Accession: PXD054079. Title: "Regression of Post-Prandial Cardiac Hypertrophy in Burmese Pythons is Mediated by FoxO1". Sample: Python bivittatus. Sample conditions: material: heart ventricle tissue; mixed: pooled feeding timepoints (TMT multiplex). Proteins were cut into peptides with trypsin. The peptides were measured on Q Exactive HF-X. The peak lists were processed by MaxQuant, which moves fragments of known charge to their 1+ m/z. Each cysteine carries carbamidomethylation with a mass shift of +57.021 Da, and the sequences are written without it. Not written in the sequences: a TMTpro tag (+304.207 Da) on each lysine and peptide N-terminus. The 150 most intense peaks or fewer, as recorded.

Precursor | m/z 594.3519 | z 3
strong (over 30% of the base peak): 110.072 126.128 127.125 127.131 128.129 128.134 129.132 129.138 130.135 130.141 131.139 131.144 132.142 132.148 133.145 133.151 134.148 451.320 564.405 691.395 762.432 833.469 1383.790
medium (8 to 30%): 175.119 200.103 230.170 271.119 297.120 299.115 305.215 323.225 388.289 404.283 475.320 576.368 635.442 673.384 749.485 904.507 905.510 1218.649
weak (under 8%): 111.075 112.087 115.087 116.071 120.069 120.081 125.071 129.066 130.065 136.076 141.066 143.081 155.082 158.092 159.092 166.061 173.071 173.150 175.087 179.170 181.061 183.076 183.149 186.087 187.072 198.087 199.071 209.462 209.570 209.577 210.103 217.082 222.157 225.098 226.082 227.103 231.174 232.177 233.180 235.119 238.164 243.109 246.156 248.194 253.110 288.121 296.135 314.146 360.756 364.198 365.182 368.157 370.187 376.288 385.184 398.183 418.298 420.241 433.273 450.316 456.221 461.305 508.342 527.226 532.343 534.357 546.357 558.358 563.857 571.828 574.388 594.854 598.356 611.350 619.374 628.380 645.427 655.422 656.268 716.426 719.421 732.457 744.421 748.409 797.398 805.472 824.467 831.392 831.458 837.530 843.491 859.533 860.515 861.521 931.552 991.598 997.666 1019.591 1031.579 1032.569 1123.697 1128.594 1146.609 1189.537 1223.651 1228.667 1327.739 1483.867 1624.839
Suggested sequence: VATN[Deamidated]AAAQNAIK - 99%
Modifications: deamidation on N4
Precursor mass error: -0.1 ppm
Share of listed intensity explained: 79%
Cleavages seen: 11 of 11
Species: Python bivittatus
Residues whose order the peaks leave open: none
Ions assigned: 451.320 [y1] | 564.405 [y2] | 635.442 [y3] | 749.485 [y4] | 404.283 [b1] | 475.320 [b2] | 576.368 [b3] | 691.395 [b4] | 762.432 [b5] | 833.469 [b6] | 904.507 [b7] | 1032.569 [b8] | 1146.609 [b9] | 732.457 [y4-NH3] | 860.515 [y5-NH3] | 931.552 [y6-NH3] | 558.358 [b3-H2O] | 673.384 [b4-H2O] | 744.421 [b5-H2O] | 1128.594 [b9-H2O] | 376.288 [a1] | 805.472 [a6] | 115.087 [internal-AA-CO] | 143.081 [internal-AA] | 158.092 [internal-NA-CO] | 186.087 [internal-NA] | 187.072 [internal-N[Deamidated]A] | 199.071 [internal-TN[Deamidated]-H2O] | 200.103 [internal-AQ] | 217.082 [internal-TN[Deamidated]] | 243.109 [internal-QN] | 288.121 [internal-ATN[Deamidated]] | 314.146 [internal-AQN] | 385.184 [internal-AAQN] | 305.215 [whole tag] | 126.128 [reporter ion] | 127.125 [reporter ion] | 127.131 [reporter ion] | 128.129 [reporter ion] | 128.134 [reporter ion] | 129.132 [reporter ion] | 129.138 [reporter ion] | 130.135 [reporter ion] | 130.141 [reporter ion] | 131.139 [reporter ion] | 131.144 [reporter ion] | 132.142 [reporter ion] | 132.148 [reporter ion] | 133.145 [reporter ion] | 133.151 [reporter ion] | 134.148 [reporter ion]